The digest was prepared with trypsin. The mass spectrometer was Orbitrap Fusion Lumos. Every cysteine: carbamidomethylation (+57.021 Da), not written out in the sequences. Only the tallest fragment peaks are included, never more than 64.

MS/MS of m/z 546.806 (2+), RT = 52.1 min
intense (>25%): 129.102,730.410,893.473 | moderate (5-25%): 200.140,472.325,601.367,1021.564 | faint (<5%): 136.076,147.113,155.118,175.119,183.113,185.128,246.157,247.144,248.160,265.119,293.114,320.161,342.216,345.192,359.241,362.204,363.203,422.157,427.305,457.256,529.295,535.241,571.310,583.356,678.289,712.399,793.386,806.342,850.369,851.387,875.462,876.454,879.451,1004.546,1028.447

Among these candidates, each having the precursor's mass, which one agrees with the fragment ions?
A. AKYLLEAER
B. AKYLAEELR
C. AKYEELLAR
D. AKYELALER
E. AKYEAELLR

Candidate C. b and y ions matched to peaks: 6 for A, 6 for B, 10 for C, 7 for D and 7 for E.

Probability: 0.99
Peak labels:
136.076 immonium Y
175.119 y1
183.113 b2-NH3
185.128 LA internal
200.140 b2
246.157 y2
265.119 YE-CO internal
293.114 YE internal
342.216 y3-NH3
345.192 b3-H2O
359.241 y3
363.203 b3
422.157 YEE internal
472.325 y4
535.241 YEEL internal
583.356 y5-H2O
601.367 y5
712.399 y6-H2O
730.410 y6
875.462 y7-H2O
876.454 y7-NH3
893.473 y7
1004.546 y8-NH3
1021.564 y8